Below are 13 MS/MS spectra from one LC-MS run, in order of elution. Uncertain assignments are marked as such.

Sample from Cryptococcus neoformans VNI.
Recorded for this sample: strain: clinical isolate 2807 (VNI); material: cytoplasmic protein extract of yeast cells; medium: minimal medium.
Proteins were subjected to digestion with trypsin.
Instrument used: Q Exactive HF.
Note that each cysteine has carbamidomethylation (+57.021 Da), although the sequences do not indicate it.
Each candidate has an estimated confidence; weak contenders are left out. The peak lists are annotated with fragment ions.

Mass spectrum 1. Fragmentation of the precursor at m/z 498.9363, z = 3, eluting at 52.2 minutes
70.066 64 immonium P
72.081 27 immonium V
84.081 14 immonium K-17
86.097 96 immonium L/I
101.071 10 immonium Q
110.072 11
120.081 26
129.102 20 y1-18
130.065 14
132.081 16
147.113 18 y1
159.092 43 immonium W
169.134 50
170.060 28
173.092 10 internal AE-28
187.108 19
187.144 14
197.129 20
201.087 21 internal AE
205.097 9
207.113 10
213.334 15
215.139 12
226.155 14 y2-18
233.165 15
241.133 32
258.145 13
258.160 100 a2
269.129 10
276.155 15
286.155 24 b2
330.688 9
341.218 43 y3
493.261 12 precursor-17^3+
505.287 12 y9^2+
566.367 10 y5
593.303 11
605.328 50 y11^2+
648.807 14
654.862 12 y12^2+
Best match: WVAEIQDSPKPPK, 0.99
Monoisotopic mass: 1493.7878 Da
Error: -0.5 ppm
Matched intensity: 62%
Bonds covered: 6 of 12

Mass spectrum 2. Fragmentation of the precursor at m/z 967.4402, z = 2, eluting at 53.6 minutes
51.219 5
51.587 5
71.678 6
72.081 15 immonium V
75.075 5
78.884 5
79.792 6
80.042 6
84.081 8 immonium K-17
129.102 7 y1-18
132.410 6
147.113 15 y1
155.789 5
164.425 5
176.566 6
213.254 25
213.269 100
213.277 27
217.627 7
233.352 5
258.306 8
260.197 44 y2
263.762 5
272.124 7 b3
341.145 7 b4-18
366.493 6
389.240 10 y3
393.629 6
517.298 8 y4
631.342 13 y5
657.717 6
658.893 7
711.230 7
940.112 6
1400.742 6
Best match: DGVSEGQYAHCVNQELK, 0.90
Monoisotopic mass: 1932.8636 Da
Error: +1.2 ppm
Matched intensity: 32%
Bonds covered: 6 of 16

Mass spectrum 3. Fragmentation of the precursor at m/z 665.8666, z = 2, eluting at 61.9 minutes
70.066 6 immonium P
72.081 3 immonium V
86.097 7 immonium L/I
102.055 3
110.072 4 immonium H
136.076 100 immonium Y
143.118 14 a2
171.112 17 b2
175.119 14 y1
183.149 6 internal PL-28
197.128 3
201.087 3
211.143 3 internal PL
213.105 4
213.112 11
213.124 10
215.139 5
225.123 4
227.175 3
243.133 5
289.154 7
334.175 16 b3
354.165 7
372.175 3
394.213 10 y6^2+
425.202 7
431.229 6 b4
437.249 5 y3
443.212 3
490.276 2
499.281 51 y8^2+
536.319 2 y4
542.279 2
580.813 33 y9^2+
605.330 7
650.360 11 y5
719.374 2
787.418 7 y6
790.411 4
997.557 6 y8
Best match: GIYPLHNVYVR, 0.99
Monoisotopic mass: 1329.7194 Da
Error: -0.5 ppm
Matched intensity: 77%
Bonds covered: 8 of 10
Apparently also in the isolation window: ELEAVANPIM[Oxidation]TK, charge 2, m/z 666.35; its peaks: b2 243.13, b3 372.18, b4 443.21, b5 542.28, y5 605.33, y6 719.37, y7 790.41

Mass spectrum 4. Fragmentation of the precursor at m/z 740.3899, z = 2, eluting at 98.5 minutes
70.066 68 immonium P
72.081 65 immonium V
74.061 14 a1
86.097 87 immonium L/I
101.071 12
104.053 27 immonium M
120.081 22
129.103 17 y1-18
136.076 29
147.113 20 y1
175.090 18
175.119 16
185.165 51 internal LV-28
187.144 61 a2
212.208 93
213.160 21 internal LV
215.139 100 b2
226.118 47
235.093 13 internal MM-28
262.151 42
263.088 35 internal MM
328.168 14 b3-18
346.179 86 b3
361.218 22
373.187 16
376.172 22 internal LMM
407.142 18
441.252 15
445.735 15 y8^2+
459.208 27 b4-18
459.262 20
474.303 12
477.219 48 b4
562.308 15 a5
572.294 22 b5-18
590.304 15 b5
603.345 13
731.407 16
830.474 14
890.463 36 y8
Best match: TLMMLPTDM[Oxidation]ALVK, 0.90
Monoisotopic mass: 1478.7547 Da
Error: +7.1 ppm
Matched intensity: 67%
Bonds covered: 5 of 12

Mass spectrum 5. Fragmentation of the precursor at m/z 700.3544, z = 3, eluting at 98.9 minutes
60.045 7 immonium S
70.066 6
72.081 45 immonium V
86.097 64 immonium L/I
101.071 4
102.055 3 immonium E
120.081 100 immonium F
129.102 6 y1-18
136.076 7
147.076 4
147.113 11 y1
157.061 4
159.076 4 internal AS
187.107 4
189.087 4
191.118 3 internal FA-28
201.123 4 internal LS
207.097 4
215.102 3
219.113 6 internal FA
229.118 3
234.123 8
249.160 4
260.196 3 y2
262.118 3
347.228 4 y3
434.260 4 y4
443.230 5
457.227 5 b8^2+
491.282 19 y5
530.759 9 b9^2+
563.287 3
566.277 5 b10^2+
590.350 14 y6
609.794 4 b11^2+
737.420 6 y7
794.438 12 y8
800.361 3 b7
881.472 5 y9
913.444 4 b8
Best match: VM[Oxidation]SHLSELFASSGFVGSSLK, 0.99
Monoisotopic mass: 2098.0405 Da
Error: +0.4 ppm
Matched intensity: 84%
Bonds covered: 13 of 19

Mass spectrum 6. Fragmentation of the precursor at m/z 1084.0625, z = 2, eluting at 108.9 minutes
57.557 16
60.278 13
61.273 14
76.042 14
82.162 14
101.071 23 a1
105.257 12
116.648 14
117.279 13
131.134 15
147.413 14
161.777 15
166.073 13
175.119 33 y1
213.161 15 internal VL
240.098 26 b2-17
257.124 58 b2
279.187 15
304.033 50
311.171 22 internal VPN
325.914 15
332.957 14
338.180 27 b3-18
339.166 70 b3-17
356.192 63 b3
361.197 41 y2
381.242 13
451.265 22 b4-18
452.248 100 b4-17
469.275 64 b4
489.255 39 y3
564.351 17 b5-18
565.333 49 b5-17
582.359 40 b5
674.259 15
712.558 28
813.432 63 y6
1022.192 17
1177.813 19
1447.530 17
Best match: QQVLIQDDVTDVPNLQWR, 0.90
Monoisotopic mass: 2166.1069 Da
Error: +1.6 ppm
Matched intensity: 68%
Bonds covered: 8 of 17

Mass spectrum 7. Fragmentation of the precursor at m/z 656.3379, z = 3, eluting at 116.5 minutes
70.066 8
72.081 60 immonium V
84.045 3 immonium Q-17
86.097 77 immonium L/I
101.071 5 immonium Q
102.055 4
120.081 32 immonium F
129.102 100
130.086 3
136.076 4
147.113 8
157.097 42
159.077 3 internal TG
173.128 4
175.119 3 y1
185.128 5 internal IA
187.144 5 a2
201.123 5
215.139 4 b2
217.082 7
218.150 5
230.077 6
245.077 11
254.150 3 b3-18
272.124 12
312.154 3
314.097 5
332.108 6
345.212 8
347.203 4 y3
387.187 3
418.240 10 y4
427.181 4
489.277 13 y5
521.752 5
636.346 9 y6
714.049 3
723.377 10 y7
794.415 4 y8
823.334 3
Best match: ITGSGCQLGSVIASFAATAR, 0.90
Monoisotopic mass: 1965.9942 Da
Error: -1.2 ppm
Matched intensity: 49%
Bonds covered: 8 of 19

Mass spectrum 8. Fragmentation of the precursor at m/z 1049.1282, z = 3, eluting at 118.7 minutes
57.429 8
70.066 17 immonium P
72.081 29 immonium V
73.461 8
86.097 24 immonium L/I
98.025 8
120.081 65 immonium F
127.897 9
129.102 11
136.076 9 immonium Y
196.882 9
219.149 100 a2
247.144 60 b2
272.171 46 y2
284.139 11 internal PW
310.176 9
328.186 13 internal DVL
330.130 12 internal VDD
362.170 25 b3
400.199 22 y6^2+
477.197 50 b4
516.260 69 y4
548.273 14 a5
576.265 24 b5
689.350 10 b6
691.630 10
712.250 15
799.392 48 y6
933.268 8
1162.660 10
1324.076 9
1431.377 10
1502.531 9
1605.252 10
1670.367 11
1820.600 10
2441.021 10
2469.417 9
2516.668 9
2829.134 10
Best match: FVDDVLM[Oxidation]NGEGMKDIVECDYPWPM[Oxidation]PR, 0.50; FVDDVLMNGEGM[Oxidation]KDIVECDYPWPM[Oxidation]PR, 0.40
These differ only in where the modification sits.

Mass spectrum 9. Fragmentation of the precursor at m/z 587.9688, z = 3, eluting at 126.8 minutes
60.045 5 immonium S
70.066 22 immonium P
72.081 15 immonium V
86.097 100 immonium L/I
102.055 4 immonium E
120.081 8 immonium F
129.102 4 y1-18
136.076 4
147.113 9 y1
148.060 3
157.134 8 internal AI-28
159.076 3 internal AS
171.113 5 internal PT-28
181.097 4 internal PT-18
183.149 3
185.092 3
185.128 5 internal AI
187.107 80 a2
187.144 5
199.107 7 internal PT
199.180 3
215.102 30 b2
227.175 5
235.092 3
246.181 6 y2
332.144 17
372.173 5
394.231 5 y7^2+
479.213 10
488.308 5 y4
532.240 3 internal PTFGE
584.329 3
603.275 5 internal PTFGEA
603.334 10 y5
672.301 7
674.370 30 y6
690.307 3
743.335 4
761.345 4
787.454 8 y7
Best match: DVPTFGEASAIADEIVK, 0.90
Monoisotopic mass: 1760.8832 Da
Error: +0.8 ppm
Matched intensity: 82%
Bonds covered: 7 of 16

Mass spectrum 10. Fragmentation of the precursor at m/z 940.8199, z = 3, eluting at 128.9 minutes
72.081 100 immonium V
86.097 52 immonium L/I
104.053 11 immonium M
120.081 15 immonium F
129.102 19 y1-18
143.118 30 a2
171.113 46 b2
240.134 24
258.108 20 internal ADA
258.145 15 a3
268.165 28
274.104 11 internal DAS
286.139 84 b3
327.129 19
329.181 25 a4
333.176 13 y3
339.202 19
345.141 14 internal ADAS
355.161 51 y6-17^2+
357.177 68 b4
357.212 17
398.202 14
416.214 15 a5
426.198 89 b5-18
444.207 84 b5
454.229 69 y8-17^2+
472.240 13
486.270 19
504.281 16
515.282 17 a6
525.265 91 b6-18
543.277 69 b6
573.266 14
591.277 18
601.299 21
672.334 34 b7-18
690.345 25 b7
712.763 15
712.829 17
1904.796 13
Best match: VADASVFPLIPDCRIQNVVYMVGEK, 0.90
Monoisotopic mass: 2819.4350 Da
Error: +1.0 ppm
Matched intensity: 80%
Bonds covered: 7 of 24

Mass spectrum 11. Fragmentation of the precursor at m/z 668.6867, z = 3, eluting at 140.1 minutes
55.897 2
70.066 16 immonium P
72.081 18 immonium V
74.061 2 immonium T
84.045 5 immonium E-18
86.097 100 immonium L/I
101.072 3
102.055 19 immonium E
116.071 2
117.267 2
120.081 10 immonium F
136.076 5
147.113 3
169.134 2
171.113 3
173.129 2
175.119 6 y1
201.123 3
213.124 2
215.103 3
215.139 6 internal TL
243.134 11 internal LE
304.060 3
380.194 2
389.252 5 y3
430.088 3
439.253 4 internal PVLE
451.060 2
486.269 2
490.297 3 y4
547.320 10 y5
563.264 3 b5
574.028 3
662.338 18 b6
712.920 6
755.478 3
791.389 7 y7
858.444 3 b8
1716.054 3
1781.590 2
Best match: NPFGFVPVLELEDGTTLR, 0.90
Monoisotopic mass: 2003.0364 Da
Error: +0.9 ppm
Matched intensity: 79%
Bonds covered: 8 of 17

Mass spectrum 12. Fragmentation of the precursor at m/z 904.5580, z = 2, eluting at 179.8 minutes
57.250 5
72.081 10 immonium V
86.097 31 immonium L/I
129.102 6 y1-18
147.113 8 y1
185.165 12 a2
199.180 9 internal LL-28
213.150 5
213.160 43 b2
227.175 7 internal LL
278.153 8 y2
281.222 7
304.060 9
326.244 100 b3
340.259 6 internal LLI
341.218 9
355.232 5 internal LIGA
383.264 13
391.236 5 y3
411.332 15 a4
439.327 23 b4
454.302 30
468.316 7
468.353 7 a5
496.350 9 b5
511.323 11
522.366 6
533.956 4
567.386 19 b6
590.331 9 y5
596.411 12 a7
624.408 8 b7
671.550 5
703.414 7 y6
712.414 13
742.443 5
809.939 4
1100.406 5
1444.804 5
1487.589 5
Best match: VLLIGAGPTGLILAQLMK, 0.99
Monoisotopic mass: 1807.1005 Da
Error: +0.5 ppm
Matched intensity: 71%
Bonds covered: 11 of 17

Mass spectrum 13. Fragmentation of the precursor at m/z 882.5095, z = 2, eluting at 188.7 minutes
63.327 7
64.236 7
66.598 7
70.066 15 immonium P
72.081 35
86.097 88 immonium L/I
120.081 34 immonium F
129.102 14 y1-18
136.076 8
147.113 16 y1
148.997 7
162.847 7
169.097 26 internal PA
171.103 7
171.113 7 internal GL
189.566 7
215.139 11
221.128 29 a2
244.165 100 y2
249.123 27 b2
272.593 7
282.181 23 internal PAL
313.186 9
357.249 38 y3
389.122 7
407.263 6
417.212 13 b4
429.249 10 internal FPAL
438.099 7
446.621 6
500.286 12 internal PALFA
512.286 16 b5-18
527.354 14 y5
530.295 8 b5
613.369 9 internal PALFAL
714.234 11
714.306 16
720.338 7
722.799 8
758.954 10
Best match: TFPALFALFTQGLLPK, 0.90
Monoisotopic mass: 1763.0022 Da
Error: +1.3 ppm
Matched intensity: 72%
Bonds covered: 7 of 15